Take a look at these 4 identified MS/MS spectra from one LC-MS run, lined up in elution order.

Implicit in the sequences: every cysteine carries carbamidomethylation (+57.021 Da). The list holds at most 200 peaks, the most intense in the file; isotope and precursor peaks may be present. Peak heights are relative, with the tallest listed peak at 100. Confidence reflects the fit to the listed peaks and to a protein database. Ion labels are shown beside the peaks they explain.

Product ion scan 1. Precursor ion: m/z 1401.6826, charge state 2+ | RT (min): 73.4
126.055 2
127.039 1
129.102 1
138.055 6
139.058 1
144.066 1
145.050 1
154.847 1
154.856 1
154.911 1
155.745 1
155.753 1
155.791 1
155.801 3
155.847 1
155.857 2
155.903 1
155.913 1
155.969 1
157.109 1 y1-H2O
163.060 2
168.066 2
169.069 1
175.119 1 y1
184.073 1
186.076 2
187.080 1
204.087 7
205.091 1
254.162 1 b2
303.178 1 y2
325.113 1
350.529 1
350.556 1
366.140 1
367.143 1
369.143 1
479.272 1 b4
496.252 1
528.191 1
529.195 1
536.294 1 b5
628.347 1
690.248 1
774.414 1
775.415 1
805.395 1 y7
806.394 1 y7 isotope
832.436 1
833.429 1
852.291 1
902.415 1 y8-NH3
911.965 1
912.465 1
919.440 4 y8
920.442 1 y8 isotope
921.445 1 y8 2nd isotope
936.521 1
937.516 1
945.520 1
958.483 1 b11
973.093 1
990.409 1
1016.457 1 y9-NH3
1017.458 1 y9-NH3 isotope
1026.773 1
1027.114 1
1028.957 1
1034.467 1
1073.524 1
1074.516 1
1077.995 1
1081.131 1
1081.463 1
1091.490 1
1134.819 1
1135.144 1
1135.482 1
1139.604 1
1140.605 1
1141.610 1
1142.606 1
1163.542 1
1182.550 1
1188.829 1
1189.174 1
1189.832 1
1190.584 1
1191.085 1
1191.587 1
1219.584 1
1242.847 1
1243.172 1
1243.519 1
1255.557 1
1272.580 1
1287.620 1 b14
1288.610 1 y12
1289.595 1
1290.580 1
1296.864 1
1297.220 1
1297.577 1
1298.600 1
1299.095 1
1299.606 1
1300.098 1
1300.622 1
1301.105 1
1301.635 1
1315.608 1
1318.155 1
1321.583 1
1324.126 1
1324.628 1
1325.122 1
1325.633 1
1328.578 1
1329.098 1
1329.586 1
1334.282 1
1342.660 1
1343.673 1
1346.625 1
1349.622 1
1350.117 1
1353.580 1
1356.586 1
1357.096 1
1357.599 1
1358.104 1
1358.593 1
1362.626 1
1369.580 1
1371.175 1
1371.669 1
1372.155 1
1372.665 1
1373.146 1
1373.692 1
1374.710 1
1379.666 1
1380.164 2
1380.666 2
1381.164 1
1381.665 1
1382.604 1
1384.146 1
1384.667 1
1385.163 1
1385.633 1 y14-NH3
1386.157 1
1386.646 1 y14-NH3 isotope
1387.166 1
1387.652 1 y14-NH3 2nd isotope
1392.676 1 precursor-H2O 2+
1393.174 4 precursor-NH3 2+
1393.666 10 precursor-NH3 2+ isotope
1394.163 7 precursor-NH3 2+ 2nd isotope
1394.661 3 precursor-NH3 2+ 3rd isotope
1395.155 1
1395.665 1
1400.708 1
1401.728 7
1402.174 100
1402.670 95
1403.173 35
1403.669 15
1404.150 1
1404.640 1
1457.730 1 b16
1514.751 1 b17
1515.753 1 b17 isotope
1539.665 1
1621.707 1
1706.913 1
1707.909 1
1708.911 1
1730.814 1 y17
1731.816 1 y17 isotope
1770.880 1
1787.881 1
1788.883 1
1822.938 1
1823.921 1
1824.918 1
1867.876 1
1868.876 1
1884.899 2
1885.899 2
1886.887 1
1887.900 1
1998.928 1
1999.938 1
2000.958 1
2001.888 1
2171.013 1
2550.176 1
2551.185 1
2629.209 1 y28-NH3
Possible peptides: {"RPPQGPPGGGGNTNIGGPTGNNTAGSWQR": "probable"}
Modified residues: none
Calculated monoisotopic mass: 2801.3342 Da
Cleavages seen: 12 of 28
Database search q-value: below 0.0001
Neutral mass: 2801.351 Da
Order taken from the database: R1-P2, P3-Q4, P6-G11, T13-N14, I15-G16, P18-N21, T23-W27

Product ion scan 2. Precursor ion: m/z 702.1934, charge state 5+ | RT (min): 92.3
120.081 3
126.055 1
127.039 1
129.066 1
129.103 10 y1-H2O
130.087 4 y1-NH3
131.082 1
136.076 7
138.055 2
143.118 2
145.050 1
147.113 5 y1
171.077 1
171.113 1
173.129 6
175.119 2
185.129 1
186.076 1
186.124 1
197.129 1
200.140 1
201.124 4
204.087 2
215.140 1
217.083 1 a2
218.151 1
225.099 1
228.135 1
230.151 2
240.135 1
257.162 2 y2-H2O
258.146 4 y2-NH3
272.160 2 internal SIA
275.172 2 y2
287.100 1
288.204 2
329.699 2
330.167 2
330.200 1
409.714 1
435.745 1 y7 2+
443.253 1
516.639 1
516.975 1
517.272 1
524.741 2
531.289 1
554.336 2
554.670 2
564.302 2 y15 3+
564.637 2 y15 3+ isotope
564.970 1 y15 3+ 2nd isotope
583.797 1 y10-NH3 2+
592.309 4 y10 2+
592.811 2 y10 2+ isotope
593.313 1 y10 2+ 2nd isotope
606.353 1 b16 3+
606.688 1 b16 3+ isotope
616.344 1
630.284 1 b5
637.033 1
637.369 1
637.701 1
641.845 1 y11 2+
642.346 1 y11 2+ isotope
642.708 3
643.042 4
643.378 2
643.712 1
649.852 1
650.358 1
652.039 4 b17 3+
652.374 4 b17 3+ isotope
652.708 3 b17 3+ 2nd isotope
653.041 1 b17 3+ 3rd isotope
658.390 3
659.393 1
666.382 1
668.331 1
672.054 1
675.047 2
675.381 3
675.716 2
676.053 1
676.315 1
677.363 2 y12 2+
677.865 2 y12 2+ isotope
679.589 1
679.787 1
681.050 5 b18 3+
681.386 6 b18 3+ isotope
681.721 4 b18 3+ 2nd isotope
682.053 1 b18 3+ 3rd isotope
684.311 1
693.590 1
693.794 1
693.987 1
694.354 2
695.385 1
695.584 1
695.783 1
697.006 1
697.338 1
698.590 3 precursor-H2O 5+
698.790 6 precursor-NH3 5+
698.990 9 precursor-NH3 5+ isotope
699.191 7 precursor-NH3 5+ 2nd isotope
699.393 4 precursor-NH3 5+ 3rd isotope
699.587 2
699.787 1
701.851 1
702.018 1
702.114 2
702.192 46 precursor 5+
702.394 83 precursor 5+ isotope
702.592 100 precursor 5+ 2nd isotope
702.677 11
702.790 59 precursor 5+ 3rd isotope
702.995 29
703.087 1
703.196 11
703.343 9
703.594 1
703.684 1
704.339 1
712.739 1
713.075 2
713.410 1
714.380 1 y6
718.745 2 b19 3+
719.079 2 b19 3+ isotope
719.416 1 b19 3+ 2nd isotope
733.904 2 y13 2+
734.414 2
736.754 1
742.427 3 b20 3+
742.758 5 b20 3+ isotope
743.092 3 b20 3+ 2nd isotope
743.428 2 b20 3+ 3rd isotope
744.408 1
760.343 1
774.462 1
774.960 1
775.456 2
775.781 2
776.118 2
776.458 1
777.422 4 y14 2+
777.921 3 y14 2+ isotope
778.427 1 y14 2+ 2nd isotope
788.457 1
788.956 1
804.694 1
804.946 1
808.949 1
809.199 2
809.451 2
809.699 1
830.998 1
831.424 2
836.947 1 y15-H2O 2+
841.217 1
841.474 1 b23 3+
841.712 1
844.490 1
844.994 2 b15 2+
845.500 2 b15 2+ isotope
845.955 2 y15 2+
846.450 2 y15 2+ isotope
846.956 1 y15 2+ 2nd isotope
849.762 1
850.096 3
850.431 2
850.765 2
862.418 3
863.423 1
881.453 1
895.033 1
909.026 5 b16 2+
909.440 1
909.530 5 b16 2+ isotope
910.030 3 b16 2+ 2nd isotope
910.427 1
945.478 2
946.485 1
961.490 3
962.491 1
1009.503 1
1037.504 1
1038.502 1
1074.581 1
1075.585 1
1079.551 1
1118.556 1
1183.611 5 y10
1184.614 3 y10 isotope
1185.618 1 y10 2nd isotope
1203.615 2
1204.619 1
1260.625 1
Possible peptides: {"DEQTRPPRIVKVGIVQHSIAVPTDRPVNEQK": "probable"}
Modified residues: none
Calculated monoisotopic mass: 3505.9117 Da
Cleavages seen: 13 of 30
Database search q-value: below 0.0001
Neutral mass: 3505.931 Da
Order taken from the database: D1-R5, P6-V15, P22-T23, P26-E29

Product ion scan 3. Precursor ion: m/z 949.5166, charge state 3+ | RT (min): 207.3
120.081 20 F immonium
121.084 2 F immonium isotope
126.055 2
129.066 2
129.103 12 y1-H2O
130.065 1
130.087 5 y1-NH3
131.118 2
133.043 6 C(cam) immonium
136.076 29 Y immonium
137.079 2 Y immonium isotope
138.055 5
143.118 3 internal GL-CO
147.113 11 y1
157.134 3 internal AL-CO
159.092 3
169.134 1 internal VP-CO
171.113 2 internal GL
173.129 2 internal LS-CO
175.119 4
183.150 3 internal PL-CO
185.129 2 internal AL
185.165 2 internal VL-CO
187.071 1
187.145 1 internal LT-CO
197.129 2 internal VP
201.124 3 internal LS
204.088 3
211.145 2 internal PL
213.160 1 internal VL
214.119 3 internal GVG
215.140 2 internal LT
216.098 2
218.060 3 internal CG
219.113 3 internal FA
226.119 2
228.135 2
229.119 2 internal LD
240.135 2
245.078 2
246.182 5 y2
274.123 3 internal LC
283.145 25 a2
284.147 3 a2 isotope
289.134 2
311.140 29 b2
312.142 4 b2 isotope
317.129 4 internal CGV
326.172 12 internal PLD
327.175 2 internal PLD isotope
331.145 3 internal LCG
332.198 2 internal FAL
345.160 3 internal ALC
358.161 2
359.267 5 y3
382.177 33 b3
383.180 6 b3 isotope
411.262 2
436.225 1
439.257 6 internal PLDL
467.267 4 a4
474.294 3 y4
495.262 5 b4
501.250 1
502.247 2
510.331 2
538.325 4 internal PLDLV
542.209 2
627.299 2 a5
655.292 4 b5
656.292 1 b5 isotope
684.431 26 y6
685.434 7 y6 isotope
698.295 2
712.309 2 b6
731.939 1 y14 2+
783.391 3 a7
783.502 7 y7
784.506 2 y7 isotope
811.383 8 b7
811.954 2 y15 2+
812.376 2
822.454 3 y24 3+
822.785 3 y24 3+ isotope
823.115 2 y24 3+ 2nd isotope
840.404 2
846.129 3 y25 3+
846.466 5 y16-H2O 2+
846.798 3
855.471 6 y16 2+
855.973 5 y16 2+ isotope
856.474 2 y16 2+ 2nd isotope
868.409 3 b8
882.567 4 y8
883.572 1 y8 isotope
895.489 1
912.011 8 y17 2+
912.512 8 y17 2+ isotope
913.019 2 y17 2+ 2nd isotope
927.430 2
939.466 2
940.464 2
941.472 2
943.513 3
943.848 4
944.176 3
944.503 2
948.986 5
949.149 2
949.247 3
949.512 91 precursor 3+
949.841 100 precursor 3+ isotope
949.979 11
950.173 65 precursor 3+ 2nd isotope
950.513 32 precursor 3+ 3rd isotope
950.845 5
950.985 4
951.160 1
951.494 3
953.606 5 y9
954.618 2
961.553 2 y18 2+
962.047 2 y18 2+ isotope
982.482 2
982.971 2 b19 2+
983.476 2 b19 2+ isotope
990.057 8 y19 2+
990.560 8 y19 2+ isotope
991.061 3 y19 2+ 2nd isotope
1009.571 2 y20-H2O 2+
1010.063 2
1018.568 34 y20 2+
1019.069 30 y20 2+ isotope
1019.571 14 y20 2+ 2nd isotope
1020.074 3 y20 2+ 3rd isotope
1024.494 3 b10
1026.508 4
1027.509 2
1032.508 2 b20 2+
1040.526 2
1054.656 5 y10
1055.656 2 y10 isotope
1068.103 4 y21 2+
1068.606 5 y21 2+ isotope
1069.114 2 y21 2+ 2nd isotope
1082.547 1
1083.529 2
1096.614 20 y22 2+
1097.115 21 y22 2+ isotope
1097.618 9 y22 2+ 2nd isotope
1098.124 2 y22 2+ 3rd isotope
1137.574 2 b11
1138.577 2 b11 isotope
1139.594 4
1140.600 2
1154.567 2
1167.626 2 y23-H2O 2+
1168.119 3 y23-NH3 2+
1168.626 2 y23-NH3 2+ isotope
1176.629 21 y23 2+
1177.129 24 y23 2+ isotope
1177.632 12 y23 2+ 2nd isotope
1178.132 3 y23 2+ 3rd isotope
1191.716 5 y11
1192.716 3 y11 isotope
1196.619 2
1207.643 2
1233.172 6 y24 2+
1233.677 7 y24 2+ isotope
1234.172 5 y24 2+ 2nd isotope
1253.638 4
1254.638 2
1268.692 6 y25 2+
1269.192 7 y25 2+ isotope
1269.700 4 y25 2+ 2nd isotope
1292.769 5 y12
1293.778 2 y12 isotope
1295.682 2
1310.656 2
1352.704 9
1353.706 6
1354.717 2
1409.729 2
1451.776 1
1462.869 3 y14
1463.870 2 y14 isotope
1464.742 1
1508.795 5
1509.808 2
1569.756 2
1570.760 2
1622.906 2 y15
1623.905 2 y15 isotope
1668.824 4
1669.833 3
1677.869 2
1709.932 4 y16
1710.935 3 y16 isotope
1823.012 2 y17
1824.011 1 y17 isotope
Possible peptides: {"YFALCGVGGVLSCGLTHTAVVPLDLVK": "secure"}
Modified residues: only the fixed ones
Calculated monoisotopic mass: 2845.4870 Da
Cleavages seen: 23 of 26
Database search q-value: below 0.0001
Neutral mass: 2845.528 Da
Order taken from the database: Y1-F2, G14-L15, P22-L23

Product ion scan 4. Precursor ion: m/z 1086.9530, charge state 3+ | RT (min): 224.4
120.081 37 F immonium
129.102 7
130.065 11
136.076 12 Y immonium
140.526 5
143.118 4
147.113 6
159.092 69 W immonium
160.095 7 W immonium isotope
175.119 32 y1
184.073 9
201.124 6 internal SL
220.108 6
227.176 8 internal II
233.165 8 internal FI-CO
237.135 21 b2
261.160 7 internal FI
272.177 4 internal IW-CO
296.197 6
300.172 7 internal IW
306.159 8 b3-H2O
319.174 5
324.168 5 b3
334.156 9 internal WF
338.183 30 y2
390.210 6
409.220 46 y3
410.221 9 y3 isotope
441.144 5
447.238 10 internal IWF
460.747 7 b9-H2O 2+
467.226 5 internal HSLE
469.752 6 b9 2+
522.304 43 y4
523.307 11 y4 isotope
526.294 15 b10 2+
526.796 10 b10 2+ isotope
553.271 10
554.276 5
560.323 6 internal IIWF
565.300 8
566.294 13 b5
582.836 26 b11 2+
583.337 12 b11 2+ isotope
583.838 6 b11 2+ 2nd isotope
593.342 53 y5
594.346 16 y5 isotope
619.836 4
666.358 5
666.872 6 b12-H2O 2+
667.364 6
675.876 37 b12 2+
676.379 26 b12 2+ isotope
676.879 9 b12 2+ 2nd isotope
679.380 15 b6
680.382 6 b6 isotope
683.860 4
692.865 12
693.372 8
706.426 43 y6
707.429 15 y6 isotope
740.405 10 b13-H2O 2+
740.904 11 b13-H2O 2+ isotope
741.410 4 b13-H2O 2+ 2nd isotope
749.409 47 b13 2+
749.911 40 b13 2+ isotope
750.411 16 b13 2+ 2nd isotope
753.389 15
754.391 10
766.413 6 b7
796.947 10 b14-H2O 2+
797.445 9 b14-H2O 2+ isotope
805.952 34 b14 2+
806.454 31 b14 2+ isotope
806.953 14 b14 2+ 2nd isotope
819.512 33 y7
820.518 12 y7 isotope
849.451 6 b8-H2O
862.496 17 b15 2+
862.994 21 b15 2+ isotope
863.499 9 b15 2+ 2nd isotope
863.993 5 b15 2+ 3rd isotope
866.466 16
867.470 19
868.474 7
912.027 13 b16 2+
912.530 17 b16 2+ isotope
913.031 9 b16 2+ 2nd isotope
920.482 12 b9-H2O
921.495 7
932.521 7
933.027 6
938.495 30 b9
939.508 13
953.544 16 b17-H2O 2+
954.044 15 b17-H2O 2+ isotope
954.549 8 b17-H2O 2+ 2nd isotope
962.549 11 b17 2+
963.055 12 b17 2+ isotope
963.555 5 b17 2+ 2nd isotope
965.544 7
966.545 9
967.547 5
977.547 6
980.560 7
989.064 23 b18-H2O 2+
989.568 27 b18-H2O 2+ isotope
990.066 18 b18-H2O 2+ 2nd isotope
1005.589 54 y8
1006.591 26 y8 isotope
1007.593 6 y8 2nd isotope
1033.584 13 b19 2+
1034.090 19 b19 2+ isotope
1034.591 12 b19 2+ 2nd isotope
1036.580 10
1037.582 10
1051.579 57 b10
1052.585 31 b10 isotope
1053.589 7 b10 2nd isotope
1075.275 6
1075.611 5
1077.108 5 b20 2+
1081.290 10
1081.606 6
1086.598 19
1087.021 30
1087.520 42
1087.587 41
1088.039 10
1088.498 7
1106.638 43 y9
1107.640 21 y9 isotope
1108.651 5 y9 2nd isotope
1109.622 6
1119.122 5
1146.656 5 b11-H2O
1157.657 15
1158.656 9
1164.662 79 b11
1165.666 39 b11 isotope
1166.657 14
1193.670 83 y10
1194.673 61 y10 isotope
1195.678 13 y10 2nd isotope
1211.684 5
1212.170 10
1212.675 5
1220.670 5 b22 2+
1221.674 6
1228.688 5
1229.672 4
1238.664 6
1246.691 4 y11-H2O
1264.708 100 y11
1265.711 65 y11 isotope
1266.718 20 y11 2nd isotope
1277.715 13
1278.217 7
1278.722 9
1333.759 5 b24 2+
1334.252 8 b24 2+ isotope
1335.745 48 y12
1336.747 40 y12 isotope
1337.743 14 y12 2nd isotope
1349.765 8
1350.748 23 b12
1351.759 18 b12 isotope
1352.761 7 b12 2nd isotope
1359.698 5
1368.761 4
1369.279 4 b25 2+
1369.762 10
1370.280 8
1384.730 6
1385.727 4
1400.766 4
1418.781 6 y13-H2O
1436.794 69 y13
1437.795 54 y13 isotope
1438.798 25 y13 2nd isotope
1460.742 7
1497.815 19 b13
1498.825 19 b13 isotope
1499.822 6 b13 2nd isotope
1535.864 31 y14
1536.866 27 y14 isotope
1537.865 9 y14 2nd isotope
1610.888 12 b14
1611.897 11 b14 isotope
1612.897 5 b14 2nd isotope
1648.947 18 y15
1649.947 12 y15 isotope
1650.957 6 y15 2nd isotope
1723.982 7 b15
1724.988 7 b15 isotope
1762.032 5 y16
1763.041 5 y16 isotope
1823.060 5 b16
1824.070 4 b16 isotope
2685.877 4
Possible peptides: {"VHSLEISTAIIWFILVTAASTWLLALAYR": "secure"}
Modified residues: none
Calculated monoisotopic mass: 3257.8216 Da
Cleavages seen: 25 of 28
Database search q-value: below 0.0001
Neutral mass: 3257.837 Da
Order taken from the database: V1-H2, L4-E5, T8-A9

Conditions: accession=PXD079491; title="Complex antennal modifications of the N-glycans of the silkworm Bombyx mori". Source organism: Bombyx mori. The study characterises the N-glycome and N-glycoproteome of the silkworm Bombyx mori larvae and pupae, including virus-susceptible and virus-resistant strains, and finds glucuronylated and phosphorylcholine-modified glycans. The deposited run is a HILIC-enriched tryptic glycopeptide sample used to identify which proteins carry these glycans. The sample: extract: HILIC glycopeptide enrichment, trypsin in-solution digest. Proteins were digested with trypsin. Mass spectrometer: Q Exactive HF. Fragmentation method: HCD.